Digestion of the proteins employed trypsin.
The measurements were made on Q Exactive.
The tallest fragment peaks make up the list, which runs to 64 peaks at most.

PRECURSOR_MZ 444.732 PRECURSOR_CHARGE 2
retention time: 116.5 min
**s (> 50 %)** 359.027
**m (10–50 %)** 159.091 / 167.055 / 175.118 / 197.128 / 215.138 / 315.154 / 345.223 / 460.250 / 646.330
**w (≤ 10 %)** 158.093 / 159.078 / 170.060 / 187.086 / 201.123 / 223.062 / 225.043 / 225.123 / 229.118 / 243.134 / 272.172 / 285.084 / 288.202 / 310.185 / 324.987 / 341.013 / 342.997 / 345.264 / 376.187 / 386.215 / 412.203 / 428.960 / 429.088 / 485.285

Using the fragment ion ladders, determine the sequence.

From precursor m/z 444.732 and charge 2+, the neutral mass comes to 887.449 Da.

The y series is read from the C-terminus and starts from water plus a proton (19.018):
y1 175.118: +156.100 = R
y2 288.202: +113.084 = L/I
y3 345.223: +57.021 = G
y4 460.250: +115.027 = D
y5 646.330: +186.080 = W
Intact peptide (MH+) less the final y ion: 242.13 = maybe E + L/I, or K + N; order not shown

These steps get as far as [gap 242.13]WDGLR, leaving the gaps open. L stands for leucine or isoleucine, which have the same mass.

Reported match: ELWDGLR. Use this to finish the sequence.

EL weighs 242.127, for the gap of 242.13.
The whole peptide comes to 887.450 Da, against 887.449 measured.

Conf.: 99%
Fragment matches: 158.093 is y1-NH3, 159.091 is imm. W, 175.118 is y1, 215.138 is a2, 225.123 is b2-H2O, 243.134 is b2, 288.202 is y2, 315.154 is y5-NH3++, 345.223 is y3, 460.250 is y4, 646.330 is y5